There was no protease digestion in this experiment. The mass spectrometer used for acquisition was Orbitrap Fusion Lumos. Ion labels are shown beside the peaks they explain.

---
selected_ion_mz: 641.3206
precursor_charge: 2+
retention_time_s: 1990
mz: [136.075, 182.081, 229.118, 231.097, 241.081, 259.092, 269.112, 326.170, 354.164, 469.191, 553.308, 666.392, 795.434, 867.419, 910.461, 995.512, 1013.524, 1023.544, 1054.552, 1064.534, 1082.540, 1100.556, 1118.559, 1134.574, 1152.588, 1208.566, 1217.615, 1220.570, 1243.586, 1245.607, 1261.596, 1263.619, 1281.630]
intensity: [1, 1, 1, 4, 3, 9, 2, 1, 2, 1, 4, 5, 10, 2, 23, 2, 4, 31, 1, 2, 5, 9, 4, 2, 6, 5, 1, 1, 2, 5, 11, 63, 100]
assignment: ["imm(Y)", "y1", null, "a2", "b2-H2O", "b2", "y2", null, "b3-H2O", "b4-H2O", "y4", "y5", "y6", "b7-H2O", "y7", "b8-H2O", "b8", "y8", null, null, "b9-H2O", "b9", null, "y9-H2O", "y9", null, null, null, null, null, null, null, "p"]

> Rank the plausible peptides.
EEIDEIRKSY 99%